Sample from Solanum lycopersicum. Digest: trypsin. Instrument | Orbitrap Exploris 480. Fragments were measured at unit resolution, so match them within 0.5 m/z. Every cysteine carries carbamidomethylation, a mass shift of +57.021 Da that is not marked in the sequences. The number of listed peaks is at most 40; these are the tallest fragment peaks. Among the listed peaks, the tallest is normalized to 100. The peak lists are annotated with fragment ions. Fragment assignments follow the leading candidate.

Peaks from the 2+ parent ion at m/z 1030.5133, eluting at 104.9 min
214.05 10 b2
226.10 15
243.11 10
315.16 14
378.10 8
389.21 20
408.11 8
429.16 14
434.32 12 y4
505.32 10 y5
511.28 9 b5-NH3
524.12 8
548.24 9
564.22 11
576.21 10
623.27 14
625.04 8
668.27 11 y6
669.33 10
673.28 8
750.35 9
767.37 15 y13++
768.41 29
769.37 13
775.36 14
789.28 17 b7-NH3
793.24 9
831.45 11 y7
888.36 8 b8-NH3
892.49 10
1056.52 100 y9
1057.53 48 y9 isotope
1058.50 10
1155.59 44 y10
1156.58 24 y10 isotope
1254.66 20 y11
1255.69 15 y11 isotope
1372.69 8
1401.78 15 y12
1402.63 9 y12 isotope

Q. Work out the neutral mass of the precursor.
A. Computed: 2059.012 Da. Method: (m/z − 1.00728) × 2.

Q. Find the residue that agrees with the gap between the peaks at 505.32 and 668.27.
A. Spacing 162.95 -> tyrosine (Y), residue mass 163.06.

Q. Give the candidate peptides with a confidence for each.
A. VNQGEMFVVPQYYASTVK [99%]

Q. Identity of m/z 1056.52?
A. m/z 1056.52 = y9; the last 9 residues (PQYYASTVK), charge 1+.